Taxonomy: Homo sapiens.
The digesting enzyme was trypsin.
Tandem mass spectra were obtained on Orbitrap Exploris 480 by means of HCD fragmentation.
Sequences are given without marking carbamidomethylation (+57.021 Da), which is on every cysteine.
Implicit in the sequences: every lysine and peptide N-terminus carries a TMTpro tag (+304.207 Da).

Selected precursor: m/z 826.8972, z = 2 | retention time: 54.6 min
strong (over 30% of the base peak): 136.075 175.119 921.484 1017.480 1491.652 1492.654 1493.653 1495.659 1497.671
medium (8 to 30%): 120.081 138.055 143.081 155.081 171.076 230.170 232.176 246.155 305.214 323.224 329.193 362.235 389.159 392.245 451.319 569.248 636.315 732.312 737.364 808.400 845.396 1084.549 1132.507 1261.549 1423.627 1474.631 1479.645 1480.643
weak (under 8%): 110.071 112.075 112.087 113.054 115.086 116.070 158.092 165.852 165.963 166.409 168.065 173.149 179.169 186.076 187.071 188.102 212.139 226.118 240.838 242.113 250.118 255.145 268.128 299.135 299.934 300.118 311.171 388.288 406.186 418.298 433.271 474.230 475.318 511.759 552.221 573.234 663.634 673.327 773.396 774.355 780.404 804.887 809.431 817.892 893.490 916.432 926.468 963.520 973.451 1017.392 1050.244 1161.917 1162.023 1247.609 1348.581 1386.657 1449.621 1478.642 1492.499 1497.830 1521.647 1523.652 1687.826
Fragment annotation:
m/z 112.087: R-NH3 immonium
m/z 136.075: Y immonium
m/z 158.092: y1-NH3
m/z 175.119: y1
m/z 246.155: y2
m/z 305.214: tag ion
m/z 389.159: y3-NH3
m/z 392.245: b1
m/z 406.186: y3
m/z 552.221: y4-NH3
m/z 569.248: y4
m/z 636.315: b3
m/z 732.312: y5
m/z 737.364: b4
m/z 780.404: a5
m/z 808.400: b5
m/z 817.892: prec-H2O^2+
m/z 845.396: y6
m/z 893.490: a6
m/z 916.432: y7
m/z 921.484: b6
m/z 1017.480: y8
m/z 1084.549: b7
m/z 1132.507: y9
m/z 1247.609: b8
m/z 1261.549: y10
ID: SEDTALYYCAR [firm]
Modified residues: only the fixed ones; Mass error: -2.3 ppm; Backbone bonds with an ion: 10 of 10; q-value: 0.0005